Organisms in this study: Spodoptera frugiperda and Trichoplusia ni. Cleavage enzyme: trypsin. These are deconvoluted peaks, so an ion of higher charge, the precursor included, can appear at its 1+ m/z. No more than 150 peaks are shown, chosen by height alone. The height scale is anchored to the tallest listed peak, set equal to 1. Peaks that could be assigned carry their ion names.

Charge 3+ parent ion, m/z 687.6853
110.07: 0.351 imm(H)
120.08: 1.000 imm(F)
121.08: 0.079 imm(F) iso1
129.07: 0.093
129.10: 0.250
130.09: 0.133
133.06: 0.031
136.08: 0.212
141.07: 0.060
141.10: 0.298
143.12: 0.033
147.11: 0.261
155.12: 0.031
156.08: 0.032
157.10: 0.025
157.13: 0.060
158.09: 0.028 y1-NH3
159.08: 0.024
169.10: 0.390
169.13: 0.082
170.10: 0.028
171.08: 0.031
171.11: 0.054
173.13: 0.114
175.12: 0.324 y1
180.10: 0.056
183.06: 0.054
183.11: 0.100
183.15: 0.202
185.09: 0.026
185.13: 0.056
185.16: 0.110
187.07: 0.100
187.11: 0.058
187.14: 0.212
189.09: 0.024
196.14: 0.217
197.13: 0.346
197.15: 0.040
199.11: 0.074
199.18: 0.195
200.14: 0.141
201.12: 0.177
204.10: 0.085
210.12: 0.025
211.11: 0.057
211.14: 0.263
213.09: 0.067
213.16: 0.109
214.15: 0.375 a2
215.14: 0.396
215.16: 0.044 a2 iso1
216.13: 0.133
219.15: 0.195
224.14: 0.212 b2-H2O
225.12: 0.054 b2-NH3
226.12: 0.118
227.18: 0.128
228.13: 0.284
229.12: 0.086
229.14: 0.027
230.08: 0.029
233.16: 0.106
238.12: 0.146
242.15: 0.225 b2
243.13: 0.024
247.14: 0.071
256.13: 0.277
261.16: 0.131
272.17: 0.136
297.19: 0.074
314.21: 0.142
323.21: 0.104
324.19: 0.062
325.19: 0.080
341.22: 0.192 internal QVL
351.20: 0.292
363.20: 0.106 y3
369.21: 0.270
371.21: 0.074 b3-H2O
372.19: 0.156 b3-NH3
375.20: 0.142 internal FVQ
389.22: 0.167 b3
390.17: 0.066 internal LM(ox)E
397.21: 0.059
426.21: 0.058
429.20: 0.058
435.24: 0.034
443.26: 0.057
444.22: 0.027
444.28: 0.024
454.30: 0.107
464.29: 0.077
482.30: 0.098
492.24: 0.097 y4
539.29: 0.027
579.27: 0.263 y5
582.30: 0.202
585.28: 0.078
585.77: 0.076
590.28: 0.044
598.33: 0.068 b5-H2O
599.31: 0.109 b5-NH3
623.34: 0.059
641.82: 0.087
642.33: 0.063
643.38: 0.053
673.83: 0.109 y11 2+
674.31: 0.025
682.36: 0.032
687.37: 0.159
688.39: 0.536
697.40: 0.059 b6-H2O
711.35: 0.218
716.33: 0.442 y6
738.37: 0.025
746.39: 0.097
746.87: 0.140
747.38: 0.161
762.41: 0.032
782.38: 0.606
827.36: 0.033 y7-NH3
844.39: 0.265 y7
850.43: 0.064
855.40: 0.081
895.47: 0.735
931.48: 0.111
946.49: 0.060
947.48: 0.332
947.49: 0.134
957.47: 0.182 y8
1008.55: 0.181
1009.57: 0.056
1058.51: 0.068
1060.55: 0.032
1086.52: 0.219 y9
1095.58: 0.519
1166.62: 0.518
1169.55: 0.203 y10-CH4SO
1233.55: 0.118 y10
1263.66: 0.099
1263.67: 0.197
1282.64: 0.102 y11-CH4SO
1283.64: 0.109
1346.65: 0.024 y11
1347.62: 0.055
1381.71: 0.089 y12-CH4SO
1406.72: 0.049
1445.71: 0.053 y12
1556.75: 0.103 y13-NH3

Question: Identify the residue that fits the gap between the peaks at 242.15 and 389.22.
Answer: The interval measures 147.07 and matches phenylalanine (F), residue mass 147.07.

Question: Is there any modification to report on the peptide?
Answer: Yes. Present: oxidation on M8.

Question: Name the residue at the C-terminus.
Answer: That is arginine (R).

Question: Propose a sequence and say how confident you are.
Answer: QLFVQVLM(ox)ELQHSESTR - 0.99

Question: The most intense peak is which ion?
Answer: m/z: 120.08 | Ion: imm(F) | Description: the immonium ion of phenylalanine

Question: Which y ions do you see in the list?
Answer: y1, y3, y4, y5, y6, y7, y8, y9, y10, y11 and y12.

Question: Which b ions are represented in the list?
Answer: b2 and b3.